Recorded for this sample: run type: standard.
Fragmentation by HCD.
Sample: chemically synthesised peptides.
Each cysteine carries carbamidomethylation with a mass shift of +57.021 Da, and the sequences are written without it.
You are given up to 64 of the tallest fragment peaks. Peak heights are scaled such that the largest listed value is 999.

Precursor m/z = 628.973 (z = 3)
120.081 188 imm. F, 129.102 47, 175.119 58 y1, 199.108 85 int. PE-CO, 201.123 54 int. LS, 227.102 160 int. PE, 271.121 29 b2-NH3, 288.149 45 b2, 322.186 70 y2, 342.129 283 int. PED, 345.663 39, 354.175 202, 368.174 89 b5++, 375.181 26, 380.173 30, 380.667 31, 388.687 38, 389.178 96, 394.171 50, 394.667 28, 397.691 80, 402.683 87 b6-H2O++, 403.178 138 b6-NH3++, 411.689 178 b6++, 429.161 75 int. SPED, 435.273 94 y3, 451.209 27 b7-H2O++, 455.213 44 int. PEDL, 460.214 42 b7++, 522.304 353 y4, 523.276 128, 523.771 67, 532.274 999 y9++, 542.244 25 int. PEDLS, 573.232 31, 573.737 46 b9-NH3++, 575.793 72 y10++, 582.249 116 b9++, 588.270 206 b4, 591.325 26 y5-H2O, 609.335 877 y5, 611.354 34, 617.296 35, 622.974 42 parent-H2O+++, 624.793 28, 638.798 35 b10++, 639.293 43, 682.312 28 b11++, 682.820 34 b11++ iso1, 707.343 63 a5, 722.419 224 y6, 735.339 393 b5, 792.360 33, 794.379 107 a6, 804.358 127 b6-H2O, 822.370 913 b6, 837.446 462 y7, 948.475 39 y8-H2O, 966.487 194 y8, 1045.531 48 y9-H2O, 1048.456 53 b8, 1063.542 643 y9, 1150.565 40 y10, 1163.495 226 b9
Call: MRWNFSPEDLSSIFR
Certainty: 99%
Calculated monoisotopic mass: 1883.8989 Da
Intensity explained: 88%
Bonds covered: 12 of 14
Observed mass: 1883.897 Da
Residues the ladder does not order: M1-R2, W3-N4